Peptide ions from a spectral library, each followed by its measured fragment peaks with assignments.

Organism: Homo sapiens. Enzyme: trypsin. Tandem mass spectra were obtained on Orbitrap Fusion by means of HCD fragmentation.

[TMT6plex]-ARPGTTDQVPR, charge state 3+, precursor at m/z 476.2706
101.071=4 imm. Q
102.055=3
110.071=41
112.086=8 imm. R-NH3
115.086=7
133.060=5
140.081=4
149.044=9
158.092=8 y1-NH3
167.055=16
173.460=23
175.119=38 y1
212.139=6
217.081=3 TD internal
221.084=8
225.043=22
229.158=15 b2^2+
230.170=25 cleaved tag
232.140=3
239.095=41
247.196=3
248.181=26
255.145=38 y2-NH3
262.140=6
272.172=23 y2
295.103=23
299.062=29
301.207=4 b1
312.177=3
313.113=9
334.208=7
342.722=5
345.196=6
355.070=4
369.122=23
371.240=10 y3
375.727=4
376.274=8
390.208=8
404.745=3
415.286=6
415.754=4
416.248=5
428.764=8
440.281=17 b2-NH3
442.741=3
444.750=11
450.249=4
455.920=15
456.587=4
458.586=5
461.260=5
461.595=21
461.929=24
464.590=3
464.756=100 b7^2+
470.268=8 precursor-H2O^3+
470.602=10 precursor-H2O^3+ M+1
473.268=8
477.957=8
481.285=4 y4-H2O
482.271=8 y4-NH3
499.299=51 y4
499.839=7
505.236=10
514.788=10
523.272=5
528.786=54 b8^2+
564.324=16
577.992=6
578.321=37 b9^2+
587.324=3
594.356=14 b4-NH3
599.326=4
609.383=3
614.326=21 y5
627.835=4
634.841=13
635.340=27
636.844=36
649.839=3
650.340=3
668.314=3
677.388=4
695.404=7 b5-NH3
715.375=18 y6
719.330=6
721.374=3
770.370=3
771.379=3
793.388=3
795.374=3
816.417=5 y7
818.399=3
873.441=5 y8
911.484=4 b7-NH3
928.498=5 b7
970.495=17 y9
1056.560=9 b8
1127.638=4
Estimated probability: 99%

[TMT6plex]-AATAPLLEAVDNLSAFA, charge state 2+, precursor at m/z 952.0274
102.055=3 imm. E
110.071=7
120.081=16 imm. F
133.043=9
171.112=4
173.454=22
173.464=14
175.119=7
201.087=5
211.144=4
220.097=4
228.134=5
230.077=10
230.113=4
230.170=17 cleaved tag
237.123=10 y2
243.134=18
248.091=7
248.181=24
254.149=5
265.118=6
297.154=5
301.097=4
314.171=5 LEA internal
317.113=6
319.106=4
321.194=17
329.146=5 VDN internal
343.160=4 DNL internal
372.245=7 b2
376.275=36
377.735=21
395.157=6
397.172=4
400.150=10
400.183=4 AVDN internal
404.191=4
408.122=13
415.182=4 EAVD internal
418.160=9
434.278=64
453.270=15 PLLE internal
473.292=12 b3
475.345=9
484.801=4
491.158=5
498.800=84
513.266=5
515.230=4
523.344=43
524.309=4 PLLEA internal
526.321=5 b4-H2O
534.318=51
544.329=70 b4
548.181=34
566.194=9
583.851=12
636.426=11
645.450=7
658.390=5
679.279=8
698.382=3
698.890=4
737.477=19
738.402=3
754.466=100 b6
754.930=26
758.534=8
762.319=4
779.341=4
780.322=6
780.930=7
789.937=6
802.446=8
865.513=4
866.518=43
867.551=47 b7
871.622=4
906.901=4
920.497=3
935.253=7
935.591=5
943.987=14
959.480=7
959.978=11
979.602=28
996.592=52 b8
1021.470=4
1067.630=43 b9
1090.639=6
1107.662=14
1166.699=19 b10
1208.704=28
1217.272=4
1261.667=4
1281.723=14 b11
1321.783=6
1378.812=6
1395.768=7 b12
1479.856=4
Estimated probability: 99%

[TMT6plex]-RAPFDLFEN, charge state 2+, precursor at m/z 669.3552
102.054=2 imm. E
110.071=1
120.081=24 imm. F
133.061=10 y1
169.133=2
173.456=10
175.119=3
217.133=2
226.082=3
227.066=8
230.170=6 cleaved tag
244.093=12 y2-H2O
248.180=2
249.123=4 FE-CO internal
258.090=1
262.103=3 y2
277.118=8 FE internal
286.139=2
337.220=3
344.249=3
351.218=2 b4^2+
357.177=3
359.732=2
360.155=4 PFD internal
367.163=2
371.239=2
372.739=5
376.276=3
386.272=6 b1
390.201=2 LFE internal
392.145=1 y3-NH3
399.727=2 b5-H2O^2+
400.221=1 b5-NH3^2+
408.233=2
408.731=100 b5^2+
409.170=2 y3
429.312=2 a2
433.298=3
436.727=2
440.282=5 b2-NH3
457.308=3 b2
465.274=18 b6^2+
473.240=1 PFDL internal
475.345=2
484.325=2
486.220=3
490.279=2
490.319=8
502.217=2
524.810=12
527.375=3
538.808=24 b7^2+
557.256=2
589.331=13
603.329=30 b8^2+
603.402=3
612.335=12
615.364=2
624.851=3
636.268=15
652.341=2
658.398=5
660.352=5 precursor-H2O^2+
660.844=49 precursor-NH3^2+
674.444=5
684.403=2 b4-NH3
701.427=2 b4
703.410=2
718.454=1
733.319=4
766.465=4
771.482=2
774.441=3
775.387=3
799.430=18 b5-NH3
815.463=1
816.457=29 b5
823.971=2
830.534=2
852.395=2
872.444=15
872.994=2
880.390=4
912.514=9 b6-NH3
929.541=16 b6
1001.489=3
1008.448=2
1048.619=7 a7
1059.581=2 b7-NH3
1076.611=8 b7
1162.557=2
1163.555=2
1165.565=3
1166.565=3
1177.657=4 a8
1180.581=5
1183.584=6
1205.651=5 b8
1210.591=2
1211.589=3
Estimated probability: 99%